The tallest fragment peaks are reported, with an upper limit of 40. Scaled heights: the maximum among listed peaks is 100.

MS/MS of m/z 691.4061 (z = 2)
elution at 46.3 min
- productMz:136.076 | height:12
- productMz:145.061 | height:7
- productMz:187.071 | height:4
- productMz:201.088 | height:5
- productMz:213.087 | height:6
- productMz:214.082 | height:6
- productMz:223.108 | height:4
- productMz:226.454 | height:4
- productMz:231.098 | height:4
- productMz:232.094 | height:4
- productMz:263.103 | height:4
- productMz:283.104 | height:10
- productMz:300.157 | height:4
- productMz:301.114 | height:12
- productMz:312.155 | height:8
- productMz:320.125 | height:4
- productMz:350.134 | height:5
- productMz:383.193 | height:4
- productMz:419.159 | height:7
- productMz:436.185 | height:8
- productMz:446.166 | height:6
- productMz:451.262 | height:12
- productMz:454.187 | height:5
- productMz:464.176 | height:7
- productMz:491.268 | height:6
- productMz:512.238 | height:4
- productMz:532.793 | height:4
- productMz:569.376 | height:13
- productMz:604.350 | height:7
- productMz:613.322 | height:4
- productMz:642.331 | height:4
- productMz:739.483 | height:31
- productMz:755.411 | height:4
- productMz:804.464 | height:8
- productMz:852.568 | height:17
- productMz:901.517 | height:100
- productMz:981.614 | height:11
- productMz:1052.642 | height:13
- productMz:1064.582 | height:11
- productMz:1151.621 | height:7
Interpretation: ETVAELGLPVVVR
Confidence: 0.99
Modifications: none
Error: -0.0 ppm
Bonds covered: 6 of 12
Residues whose order the peaks leave open: E1-T2, G7-L8, P9-R13
Assigned peaks: y5+ = 569.376, y7+ +GL = 739.483, y8+ +L = 852.568, y9+ +E = 981.614, y10+ +A = 1052.642, b2+ +ET = 231.098, b2-H2O+ = 213.087, b3-H2O+ = 312.155, b4-H2O+ = 383.193, b5-H2O+ = 512.238, int VAE = 300.157

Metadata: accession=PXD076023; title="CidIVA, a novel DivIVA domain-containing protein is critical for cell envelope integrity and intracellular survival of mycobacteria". Experimental condition: organism: Mycobacterium smegmatis; material: cell lysate immunoprecipitate; treatment: anti-FLAG pull-down; time: 12 h growth. Proteolysis: trypsin. Peptides were fragmented with HCD and the spectra were recorded on orbitrap.